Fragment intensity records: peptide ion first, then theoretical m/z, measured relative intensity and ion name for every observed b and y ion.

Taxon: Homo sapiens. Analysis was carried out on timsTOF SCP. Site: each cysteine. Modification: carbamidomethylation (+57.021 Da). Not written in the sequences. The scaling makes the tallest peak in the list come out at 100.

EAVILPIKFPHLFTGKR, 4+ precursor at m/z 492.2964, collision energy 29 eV
```
1) 1102.616:100 = y9
2) 955.547:31 = y8
3) 721.436:37 = y6
4) 615.859:75 = y10 2+
5) 608.352:58 = y5
6) 551.811:87 = y9 2+
7) 413.239:67 = b4
```

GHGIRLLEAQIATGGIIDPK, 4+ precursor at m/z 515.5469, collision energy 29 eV
```
1) 1075.601:40 = b10
2) 947.542:36 = b9
3) 871.488:60 = y9
4) 800.451:30 = y8
5) 747.462:6 = b7
6) 699.404:65 = y7
7) 680.888:40 = b13 2+
8) 642.382:43 = y6
9) 630.365:66 = b12 2+
10) 585.361:5 = y5
11) 538.304:51 = b10 2+
12) 521.294:82 = b5
13) 474.275:100 = b9 2+
14) 472.277:47 = y4
15) 438.756:44 = b8 2+
16) 374.235:56 = b7 2+
17) 244.166:41 = y2
18) 236.642:78 = y4 2+
```

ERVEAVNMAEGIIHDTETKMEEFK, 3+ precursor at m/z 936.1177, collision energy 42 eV
```
1) 1620.794:14 = y13
2) 1257.567:38 = y10
3) 1186.552:7 = b11
4) 1129.531:56 = b10
5) 1062.523:70 = b19 2+
6) 912.450:100 = y7
7) 883.431:57 = b16 2+
8) 839.411:57 = y14 2+
9) 811.402:37 = y6
10) 810.901:74 = y13 2+
11) 754.359:57 = y12 2+
12) 697.816:80 = y11 2+
13) 684.367:90 = b6
14) 683.307:48 = y5
15) 552.266:64 = y4
16) 514.262:43 = b4
```

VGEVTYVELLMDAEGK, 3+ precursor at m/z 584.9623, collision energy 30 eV
```
1) 1005.492:44 = y9
2) 877.430:62 = b8
3) 876.450:54 = y8
4) 763.365:96 = y7
5) 748.388:54 = b7
6) 684.839:91 = y12 2+
7) 650.281:67 = y6
8) 649.319:68 = b6
9) 519.241:79 = y5
10) 503.250:81 = y9 2+
11) 486.256:82 = b5
12) 404.214:100 = y4
13) 385.208:67 = b4
14) 333.177:88 = y3
15) 286.140:72 = b3
```